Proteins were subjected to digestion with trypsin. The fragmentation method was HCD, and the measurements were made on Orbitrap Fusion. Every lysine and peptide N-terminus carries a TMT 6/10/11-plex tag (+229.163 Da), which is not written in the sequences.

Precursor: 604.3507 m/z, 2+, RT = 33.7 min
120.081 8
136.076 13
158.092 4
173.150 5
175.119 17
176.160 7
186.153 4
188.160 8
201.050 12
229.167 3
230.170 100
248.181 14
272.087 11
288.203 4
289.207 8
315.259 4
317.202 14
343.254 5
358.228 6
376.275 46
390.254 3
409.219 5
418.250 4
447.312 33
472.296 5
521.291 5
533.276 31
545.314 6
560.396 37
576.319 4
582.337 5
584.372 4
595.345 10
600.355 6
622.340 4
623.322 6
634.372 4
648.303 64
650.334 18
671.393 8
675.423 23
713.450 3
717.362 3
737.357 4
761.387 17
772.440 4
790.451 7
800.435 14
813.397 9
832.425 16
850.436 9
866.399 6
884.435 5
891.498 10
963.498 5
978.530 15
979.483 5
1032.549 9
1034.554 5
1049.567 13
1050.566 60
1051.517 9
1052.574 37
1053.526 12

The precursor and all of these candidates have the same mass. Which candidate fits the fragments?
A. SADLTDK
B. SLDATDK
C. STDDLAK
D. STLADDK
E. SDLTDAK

The answer is STDDLAK, option C. b and y ions matched to peaks: 4 for A, 5 for B, 12 for C, 6 for D and 7 for E.

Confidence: 99%
Peak labels:
230.170	cleaved tag
289.207	a(1)
317.202	b(1)
376.275	y(1)
390.254	a(2)
418.250	b(2)
447.312	y(2)
533.276	b(3)
560.396	y(3)
595.345	precursor-H2O++
648.303	b(4)
675.423	y(4)
761.387	b(5)
772.440	y(5)-H2O
790.451	y(5)
832.425	b(6)
891.498	y(6)